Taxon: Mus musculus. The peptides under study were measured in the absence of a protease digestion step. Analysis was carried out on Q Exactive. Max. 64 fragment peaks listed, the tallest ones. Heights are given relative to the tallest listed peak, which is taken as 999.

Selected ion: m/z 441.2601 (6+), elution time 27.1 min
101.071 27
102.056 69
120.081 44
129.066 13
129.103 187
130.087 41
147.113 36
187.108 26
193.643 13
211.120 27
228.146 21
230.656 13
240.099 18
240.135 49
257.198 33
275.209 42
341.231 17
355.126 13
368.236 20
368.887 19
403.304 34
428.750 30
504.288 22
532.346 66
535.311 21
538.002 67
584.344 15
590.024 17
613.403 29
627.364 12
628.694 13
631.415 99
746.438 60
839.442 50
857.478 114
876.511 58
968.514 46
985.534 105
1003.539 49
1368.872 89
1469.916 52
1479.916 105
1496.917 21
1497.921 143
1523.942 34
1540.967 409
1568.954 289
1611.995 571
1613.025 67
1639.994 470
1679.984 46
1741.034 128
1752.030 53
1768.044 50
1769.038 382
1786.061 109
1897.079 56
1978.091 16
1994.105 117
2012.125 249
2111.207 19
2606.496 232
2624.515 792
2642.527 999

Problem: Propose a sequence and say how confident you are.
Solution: ARLFGIRAKRAKEAAEQDVEKKK
Reliability: firm

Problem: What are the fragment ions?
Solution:
- 147.113: y1
- 275.209: y2
- 403.304: y3
- 532.346: y4
- 631.415: y5
- 746.438: y6
- 1003.539: y8
- 228.146: b2
- 341.231: b3
- 1368.872: b12
- 1497.921: b13
- 1568.954: b14
- 1639.994: b15
- 1769.038: b16
- 1897.079: b17
- 2012.125: b18
- 2111.207: b19
- 129.103: y1-H2O
- 130.087: y1-NH3
- 257.198: y2-H2O
- 193.643: y3-NH3²⁺
- 613.403: y5-H2O
- 857.478: y7-NH3
- 428.750: y7-H2O²⁺
- 985.534: y8-H2O
- 211.120: b2-NH3
- 1479.916: b13-H2O
- 876.511: b16-NH3²⁺
- 1994.105: b18-H2O
- 1469.916: a13
- 1540.967: a14
- 1611.995: a15
- 1741.034: a16
- 2642.527: precursor
- 101.071: Q immonium
- 102.056: E immonium
- 120.081: F immonium

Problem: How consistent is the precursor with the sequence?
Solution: We calculate m/z 441.2596, so the error is +1.1 ppm.

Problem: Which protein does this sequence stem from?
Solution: Large ribosomal subunit protein eL13 (Rpl13, P47963), residues 189 to 211.

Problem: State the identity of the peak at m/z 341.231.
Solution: The signal at m/z 341.231 corresponds to b3, namely the first 3 residues (ARL), charge 1+.